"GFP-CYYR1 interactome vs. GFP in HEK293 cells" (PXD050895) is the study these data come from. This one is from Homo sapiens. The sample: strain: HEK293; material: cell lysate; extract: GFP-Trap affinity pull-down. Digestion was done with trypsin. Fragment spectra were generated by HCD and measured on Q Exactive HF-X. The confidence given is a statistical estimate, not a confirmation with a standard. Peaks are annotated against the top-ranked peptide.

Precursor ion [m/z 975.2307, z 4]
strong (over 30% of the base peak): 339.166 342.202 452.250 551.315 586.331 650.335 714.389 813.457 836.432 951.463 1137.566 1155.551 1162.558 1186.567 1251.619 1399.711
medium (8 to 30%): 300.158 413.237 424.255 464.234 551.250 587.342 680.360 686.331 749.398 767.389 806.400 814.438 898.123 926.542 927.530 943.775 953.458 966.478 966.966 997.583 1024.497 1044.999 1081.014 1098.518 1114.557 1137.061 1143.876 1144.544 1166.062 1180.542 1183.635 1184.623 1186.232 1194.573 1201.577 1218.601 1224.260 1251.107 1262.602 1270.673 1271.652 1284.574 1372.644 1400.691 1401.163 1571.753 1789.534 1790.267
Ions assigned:
464.234  y4
650.335  y6 +VS
749.398  y7 +V
836.432  y8 +S
951.463  y9 +D
1098.518  y10 +F
1155.551  y11 +G
1284.574  y12 +E
1114.557  y31+++
1162.558  y33+++ +GS
1186.232  y34+++ +A
342.202  b3 +IDL
413.237  b4 +A
1137.061  b22++
1251.107  b24++ +ID
1400.691  b27++ +LEG
452.250  b5-H2O
1184.623  b23-H2O++
1137.566  b22++ 13C
1186.567  y34+++ 13C
1251.619  b24++ 13C
Leading candidate: IDLAGSSLSGILDKDLSDRSNDIDLEGFDSVVSSTEK (prob. 0.90)
Mods: none
Precursor error: -2.0 ppm
Cleavages seen: 13 of 36
Protein: SH3 domain-containing kinase-binding protein 1 (SH3KBP1, Q96B97)
Residues the ladder does not order: I1-L3, G5-S6, S7-D22, I23-D24, V32-S33, S34-K37